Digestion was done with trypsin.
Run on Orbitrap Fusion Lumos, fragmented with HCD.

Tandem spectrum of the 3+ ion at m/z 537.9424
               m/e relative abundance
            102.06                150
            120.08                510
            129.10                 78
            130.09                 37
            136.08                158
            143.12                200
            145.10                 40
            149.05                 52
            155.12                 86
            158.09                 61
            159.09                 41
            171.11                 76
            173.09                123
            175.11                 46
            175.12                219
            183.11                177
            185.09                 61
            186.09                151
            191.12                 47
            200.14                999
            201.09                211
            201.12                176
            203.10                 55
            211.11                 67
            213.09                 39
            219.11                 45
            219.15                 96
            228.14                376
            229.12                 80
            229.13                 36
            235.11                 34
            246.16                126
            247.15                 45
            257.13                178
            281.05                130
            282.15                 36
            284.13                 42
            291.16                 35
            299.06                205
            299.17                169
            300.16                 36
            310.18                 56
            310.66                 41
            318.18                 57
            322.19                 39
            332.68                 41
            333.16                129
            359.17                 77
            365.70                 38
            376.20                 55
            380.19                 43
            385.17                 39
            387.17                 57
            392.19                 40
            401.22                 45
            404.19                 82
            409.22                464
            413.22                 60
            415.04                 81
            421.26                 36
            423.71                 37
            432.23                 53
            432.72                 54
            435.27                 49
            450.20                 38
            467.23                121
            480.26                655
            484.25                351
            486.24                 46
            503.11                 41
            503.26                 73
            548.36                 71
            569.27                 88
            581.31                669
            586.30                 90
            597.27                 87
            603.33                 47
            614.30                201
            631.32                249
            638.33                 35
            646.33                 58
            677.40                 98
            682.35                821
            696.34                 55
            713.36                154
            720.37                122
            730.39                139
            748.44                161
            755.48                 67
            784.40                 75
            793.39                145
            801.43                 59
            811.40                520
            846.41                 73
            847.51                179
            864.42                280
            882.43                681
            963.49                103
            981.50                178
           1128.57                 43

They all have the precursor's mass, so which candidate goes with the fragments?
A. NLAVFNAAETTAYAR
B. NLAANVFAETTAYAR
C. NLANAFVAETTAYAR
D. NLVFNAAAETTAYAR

Option: C; peptide: NLANAFVAETTAYAR. Number of matched b and y ions: 13 for A, 15 for B, 18 for C and 12 for D.

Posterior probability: 99%
Assignments: 102.06 -> immonium E; 120.08 -> immonium F; 136.08 -> immonium Y; 143.12 -> internal VA-CO; 145.10 -> internal TA-CO; 158.09 -> y1-NH3; 171.11 -> internal VA; 173.09 -> internal TA; 175.11 -> internal TT-CO; 175.12 -> y1; 185.09 -> internal TT-H2O; 186.09 -> internal AN; 191.12 -> internal AF-CO; 200.14 -> a2; 201.09 -> internal AE; 203.10 -> internal TT; 211.11 -> b2-NH3; 219.11 -> internal AF; 219.15 -> internal FV-CO; 228.14 -> b2; 229.13 -> y2-NH3; 235.11 -> internal AY; 246.16 -> y2; 247.15 -> internal FV; 257.13 -> internal ANA; 282.15 -> b3-NH3; 291.16 -> y5^2; 299.17 -> b3; 300.16 -> internal VAE; 318.18 -> internal AFV; 332.68 -> y6-H2O^2; 333.16 -> internal NAF; 392.19 -> y3-NH3; 404.19 -> internal ANAF; 409.22 -> y3; 413.22 -> b4; 432.23 -> internal NAFV; 432.72 -> y8-H2O^2; 467.23 -> b5-NH3; 480.26 -> y4; 484.25 -> b5; 581.31 -> y5; 603.33 -> a6; 614.30 -> b6-NH3; 631.32 -> b6; 682.35 -> y6; 713.36 -> b7-NH3; 730.39 -> b7; 784.40 -> b8-NH3; 793.39 -> y7-H2O; 801.43 -> b8; 811.40 -> y7; 864.42 -> y8-H2O; 882.43 -> y8; 963.49 -> y9-H2O; 981.50 -> y9; 1128.57 -> y10